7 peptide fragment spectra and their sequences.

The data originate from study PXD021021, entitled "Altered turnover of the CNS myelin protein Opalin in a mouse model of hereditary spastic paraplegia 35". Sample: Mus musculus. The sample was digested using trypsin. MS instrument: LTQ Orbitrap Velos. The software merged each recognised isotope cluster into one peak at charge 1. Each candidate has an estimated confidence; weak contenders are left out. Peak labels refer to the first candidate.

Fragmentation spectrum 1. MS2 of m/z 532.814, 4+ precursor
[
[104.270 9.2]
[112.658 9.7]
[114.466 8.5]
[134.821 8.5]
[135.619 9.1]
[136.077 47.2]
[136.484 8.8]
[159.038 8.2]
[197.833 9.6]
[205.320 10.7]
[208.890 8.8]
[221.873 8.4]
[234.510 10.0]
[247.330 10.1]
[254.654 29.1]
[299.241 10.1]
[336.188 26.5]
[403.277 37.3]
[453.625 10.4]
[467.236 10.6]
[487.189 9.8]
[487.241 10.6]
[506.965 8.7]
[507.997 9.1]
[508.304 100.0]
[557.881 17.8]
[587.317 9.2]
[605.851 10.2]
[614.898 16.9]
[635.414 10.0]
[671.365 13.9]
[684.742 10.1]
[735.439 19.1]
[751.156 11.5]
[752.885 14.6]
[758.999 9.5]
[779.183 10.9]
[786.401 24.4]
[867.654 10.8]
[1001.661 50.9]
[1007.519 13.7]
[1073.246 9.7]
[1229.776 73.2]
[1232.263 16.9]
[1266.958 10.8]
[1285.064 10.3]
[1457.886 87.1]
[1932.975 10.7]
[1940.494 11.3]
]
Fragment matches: 508.304 (y4) | 254.654 (y4^2) | 671.365 (y5) | 336.188 (y5^2) | 786.401 (y6) | 403.277 (b3^2) | 1001.661 (b5) | 557.881 (b6^2) | 1229.776 (b7) | 1457.886 (b9) | 136.077 (imm Y)
Suggested sequence: (+229.16)-K(+229.16)AFPVLDIDYPHVR
Confidence: 99%
Precursor neutral mass: 2127.227 Da

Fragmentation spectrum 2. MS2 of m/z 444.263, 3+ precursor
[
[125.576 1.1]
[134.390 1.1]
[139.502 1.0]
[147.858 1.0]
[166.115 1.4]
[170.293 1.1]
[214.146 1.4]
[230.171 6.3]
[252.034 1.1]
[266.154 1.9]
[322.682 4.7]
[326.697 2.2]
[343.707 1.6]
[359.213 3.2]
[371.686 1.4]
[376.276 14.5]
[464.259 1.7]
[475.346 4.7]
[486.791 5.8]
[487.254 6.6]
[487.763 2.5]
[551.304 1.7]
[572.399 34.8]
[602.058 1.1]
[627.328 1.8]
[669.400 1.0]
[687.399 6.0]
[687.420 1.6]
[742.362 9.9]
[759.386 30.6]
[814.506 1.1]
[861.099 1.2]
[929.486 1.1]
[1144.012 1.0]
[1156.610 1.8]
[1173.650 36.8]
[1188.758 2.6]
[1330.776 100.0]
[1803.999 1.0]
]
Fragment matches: 376.276 (y1) | 475.346 (y2) | 572.399 (y3) | 687.420 (y4) | 486.791 (y6^2) | 359.213 (b1) | 322.682 (b3^2) | 759.386 (b4) | 627.328 (b3-NH3) | 742.362 (b4-NH3) | 371.686 (b4-NH3^2) | 1330.776 (p) | 230.171 (tag ion)
Suggested sequence: (+229.16)-EERDPVK(+229.16)
Confidence: 99%
Precursor neutral mass: 1329.767 Da

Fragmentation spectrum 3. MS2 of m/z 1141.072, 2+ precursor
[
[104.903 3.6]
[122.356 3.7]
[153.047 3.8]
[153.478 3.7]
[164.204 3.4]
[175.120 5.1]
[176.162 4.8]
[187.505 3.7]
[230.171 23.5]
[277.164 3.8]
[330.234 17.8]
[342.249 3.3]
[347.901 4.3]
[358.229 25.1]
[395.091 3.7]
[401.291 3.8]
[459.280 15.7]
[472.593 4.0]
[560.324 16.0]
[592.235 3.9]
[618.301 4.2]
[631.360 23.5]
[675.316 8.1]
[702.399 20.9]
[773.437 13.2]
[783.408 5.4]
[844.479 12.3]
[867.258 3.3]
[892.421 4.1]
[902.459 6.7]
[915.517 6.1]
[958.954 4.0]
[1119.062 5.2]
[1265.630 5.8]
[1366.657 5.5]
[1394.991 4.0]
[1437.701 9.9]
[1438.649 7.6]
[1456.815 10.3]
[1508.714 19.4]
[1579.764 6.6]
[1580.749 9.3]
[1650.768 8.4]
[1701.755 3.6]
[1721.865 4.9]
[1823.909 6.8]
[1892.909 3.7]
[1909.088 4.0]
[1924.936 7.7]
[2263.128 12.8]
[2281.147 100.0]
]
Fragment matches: 175.120 (y1) | 618.301 (y8) | 675.316 (y9) | 902.459 (y11) | 1366.657 (y15) | 1508.714 (y17) | 1579.764 (y18) | 1650.768 (y19) | 358.229 (b1) | 459.280 (b2) | 560.324 (b3) | 631.360 (b4) | 702.399 (b5) | 773.437 (b6) | 844.479 (b7) | 915.517 (b8) | 330.234 (a1) | 2281.147 (p) | 230.171 (tag ion)
Suggested sequence: (+229.16)-QTTAAAAATFSEQVGGGSGGAGR
Confidence: 99%
Precursor neutral mass: 2280.129 Da

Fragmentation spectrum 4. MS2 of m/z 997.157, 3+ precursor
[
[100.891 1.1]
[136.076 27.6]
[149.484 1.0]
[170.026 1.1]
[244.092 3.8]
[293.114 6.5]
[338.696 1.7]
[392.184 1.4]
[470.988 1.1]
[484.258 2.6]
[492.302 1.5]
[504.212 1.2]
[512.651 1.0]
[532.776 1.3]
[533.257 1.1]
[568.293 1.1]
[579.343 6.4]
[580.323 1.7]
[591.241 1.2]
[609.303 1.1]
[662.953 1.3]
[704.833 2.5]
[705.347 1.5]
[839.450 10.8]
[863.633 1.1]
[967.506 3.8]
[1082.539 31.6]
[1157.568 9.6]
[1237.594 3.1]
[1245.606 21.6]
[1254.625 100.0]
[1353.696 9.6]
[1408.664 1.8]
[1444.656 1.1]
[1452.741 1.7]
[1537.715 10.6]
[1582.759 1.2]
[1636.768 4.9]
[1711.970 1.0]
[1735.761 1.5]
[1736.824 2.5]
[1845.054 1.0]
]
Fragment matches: 1157.568 (y10) | 1254.625 (y11) | 1353.696 (y12) | 1452.741 (y13) | 492.302 (b2) | 579.343 (b3) | 839.450 (b5) | 967.506 (b6) | 1082.539 (b7) | 1245.606 (b8) | 1408.664 (b9) | 1537.715 (b10) | 1636.768 (b11) | 1237.594 (y11-NH3) | 244.092 (QD internal) | 293.114 (YE internal) | 392.184 (YEV internal) | 504.212 (PYQD internal) | 136.076 (imm Y)
Suggested sequence: (+229.16)-VYSPYQDYYEVVPPNAHEATYVR
Confidence: 99%
Precursor neutral mass: 2988.449 Da

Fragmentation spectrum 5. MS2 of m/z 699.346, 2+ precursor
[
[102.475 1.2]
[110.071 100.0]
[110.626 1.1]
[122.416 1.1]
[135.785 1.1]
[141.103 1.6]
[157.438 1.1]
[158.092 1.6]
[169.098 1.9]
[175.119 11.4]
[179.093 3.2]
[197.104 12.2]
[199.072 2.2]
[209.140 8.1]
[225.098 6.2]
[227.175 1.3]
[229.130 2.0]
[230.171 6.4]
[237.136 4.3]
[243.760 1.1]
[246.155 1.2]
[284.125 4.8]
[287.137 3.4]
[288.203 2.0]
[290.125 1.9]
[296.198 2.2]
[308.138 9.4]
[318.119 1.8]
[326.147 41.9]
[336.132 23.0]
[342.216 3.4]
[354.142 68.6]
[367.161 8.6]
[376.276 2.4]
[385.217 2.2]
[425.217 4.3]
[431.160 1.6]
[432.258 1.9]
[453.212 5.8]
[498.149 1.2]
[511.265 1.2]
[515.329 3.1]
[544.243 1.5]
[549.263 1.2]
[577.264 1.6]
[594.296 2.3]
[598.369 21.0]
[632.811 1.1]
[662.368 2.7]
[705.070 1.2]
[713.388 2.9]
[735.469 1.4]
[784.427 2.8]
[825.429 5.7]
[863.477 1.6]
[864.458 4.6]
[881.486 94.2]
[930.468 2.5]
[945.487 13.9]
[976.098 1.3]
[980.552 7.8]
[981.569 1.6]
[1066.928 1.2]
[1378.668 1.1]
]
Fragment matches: 175.119 (y1) | 288.203 (y2) | 515.329 (y4) | 662.368 (y5) | 945.487 (y8) | 354.142 (b3) | 453.212 (b4) | 158.092 (y1-NH3) | 385.217 (y3-NH3) | 598.369 (y5-CH4SO) | 881.486 (y8-CH4SO) | 980.552 (y9-CH4SO) | 199.072 (b2-H2O) | 336.132 (b3-H2O) | 326.147 (a3) | 425.217 (a4) | 141.103 (PA-CO internal) | 169.098 (PA internal) | 197.104 (SH-CO internal) | 209.140 (HV-CO internal) | 225.098 (SH internal) | 237.136 (HV internal) | 284.125 (PAD internal) | 431.160 (PADM(+15.99) internal) | 544.243 (PADM(+15.99)I internal) | 110.071 (imm H)
Suggested sequence: (+42.01)-SSHVPADM(+15.99)INLR
Confidence: 98%
Precursor neutral mass: 1396.677 Da

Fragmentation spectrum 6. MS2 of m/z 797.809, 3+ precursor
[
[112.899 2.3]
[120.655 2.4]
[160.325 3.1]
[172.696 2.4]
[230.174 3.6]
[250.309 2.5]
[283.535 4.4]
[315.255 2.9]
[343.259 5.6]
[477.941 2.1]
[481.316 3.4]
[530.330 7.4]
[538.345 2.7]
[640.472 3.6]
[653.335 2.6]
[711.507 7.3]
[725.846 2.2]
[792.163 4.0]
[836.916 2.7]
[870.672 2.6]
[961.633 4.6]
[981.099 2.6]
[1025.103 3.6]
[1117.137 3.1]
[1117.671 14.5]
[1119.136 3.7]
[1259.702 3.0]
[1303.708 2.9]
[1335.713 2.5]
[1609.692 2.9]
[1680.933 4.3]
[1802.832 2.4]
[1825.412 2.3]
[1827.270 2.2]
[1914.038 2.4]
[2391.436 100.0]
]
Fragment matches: 961.633 (y4) | 481.316 (y4^2) | 538.345 (y5^2) | 1680.933 (y10) | 1025.103 (y14^2) | 343.259 (b1) | 640.472 (b4) | 711.507 (b5) | 315.255 (a1) | 2391.436 (p) | 230.174 (tag ion)
Suggested sequence: (+229.16)-ILALAPTFEMNPMK(+229.16)K(+229.16)
Confidence: 90%
Precursor neutral mass: 2390.405 Da

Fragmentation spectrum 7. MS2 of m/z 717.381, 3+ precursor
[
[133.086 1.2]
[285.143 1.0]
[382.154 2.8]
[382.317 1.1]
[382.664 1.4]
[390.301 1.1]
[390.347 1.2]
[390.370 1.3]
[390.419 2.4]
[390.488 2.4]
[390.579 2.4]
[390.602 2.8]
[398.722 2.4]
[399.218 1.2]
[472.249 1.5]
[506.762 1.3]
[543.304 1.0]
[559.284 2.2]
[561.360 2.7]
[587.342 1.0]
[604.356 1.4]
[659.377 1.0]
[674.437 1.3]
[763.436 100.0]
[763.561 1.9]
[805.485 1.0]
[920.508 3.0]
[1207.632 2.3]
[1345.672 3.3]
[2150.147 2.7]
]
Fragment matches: 561.360 (y3) | 674.437 (y4) | 805.485 (y5) | 920.508 (y6) | 1207.632 (y8) | 659.377 (b4) | 398.722 (b5^2) | 472.249 (b6^2) | 559.284 (b7^2) | 1345.672 (b9) | 2150.147 (p)
Suggested sequence: (+229.16)-AALC(+71.04)HFC(+71.04)IDMLNAK(+229.16)
Confidence: 90%
Precursor neutral mass: 2149.121 Da